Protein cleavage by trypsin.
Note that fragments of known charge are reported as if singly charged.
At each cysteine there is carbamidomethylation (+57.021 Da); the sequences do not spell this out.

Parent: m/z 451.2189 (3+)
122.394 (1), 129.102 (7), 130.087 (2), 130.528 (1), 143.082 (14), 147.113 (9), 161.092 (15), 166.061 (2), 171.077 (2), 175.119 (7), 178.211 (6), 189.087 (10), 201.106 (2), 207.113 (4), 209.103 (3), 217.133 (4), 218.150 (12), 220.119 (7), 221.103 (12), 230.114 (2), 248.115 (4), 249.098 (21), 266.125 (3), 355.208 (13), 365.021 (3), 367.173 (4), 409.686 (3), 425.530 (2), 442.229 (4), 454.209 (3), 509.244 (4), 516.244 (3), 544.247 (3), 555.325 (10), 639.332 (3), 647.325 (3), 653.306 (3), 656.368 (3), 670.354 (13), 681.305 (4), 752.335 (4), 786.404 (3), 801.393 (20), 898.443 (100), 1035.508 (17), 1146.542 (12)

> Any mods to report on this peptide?
Nope.

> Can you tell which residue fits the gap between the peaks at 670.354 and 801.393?
The distance between the peaks is 131.039, which fits the residue mass of methionine (M), 131.040.

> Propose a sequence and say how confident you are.
STQHPMDSLHAK - 0.99

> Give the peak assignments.
129.102 → y1-H2O
130.087 → y1-NH3
147.113 → y1
161.092 → a2
171.077 → b2-H2O
189.087 → b2
209.103 → int(HA)
218.150 → y2
230.114 → int(TQ)
266.125 → int(QH)
355.208 → y3
367.173 → int(TQH)
454.209 → b4
509.244 → y9-H2O++
544.247 → int(PMDSL)
555.325 → y5
670.354 → y6
681.305 → int(PMDSLH)
801.393 → y7
898.443 → y8
1035.508 → y9
1146.542 → y10-NH3

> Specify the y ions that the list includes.
y1, y2, y3, y5, y6, y7, y8 and y9.

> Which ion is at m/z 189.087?
m/z 189.087 is b2: the first 2 residues (ST), charge 1+.

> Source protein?
Phosphorylase b kinase regulatory subunit (LOC113507984, A0A7E5X2P8, Trichoplusia ni), residues 104 to 115.

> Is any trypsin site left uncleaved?
Missed cleavages: none.